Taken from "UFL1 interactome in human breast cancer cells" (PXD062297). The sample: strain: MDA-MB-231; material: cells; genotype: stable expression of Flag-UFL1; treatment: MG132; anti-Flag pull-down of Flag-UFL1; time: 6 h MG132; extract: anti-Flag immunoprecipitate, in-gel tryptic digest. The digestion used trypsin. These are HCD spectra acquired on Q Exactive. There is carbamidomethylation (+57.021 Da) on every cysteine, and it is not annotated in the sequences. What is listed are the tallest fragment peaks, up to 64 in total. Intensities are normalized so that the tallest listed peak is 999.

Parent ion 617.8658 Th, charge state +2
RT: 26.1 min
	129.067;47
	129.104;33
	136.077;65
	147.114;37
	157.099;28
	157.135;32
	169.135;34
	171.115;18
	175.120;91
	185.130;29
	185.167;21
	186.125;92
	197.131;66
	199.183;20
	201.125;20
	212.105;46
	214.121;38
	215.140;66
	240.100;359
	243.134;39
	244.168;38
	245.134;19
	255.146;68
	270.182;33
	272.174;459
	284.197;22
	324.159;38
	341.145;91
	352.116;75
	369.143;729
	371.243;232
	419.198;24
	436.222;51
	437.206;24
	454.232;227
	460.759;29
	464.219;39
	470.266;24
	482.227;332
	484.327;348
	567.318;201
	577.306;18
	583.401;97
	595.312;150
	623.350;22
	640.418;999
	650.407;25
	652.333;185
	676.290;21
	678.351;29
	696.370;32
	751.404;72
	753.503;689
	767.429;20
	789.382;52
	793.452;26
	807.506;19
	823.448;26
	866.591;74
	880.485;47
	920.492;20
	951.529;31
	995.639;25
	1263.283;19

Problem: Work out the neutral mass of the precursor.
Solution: The neutral mass is 1233.717 Da, from (m/z − 1.00728) × 2.

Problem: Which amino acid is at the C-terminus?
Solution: Arginine, written R.

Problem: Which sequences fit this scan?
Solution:
1) (pyro)-QQEILGVLVPR [high, 99%]

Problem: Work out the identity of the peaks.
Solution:
GV-CO internal	129.104
GV internal	157.099
VP-CO internal	169.135
LG internal	171.115
y1	175.120
VP internal	197.131
a2	212.105
EI-CO internal	215.140
b2	240.100
EI internal	243.134
y2-NH3	255.146
LGV internal	270.182
y2	272.174
ILG internal	284.197
a3	341.145
b3-NH3	352.116
b3	369.143
y3	371.243
a4	454.232
b4-H2O	464.219
b4	482.227
y4	484.327
a5	567.318
b5-H2O	577.306
y5	583.401
b5	595.312
y6	640.418
b6	652.333
b7	751.404
y7	753.503
y8	866.591
y9	995.639

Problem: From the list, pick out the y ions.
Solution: y1, y2, y3, y4, y5, y6, y7, y8 and y9.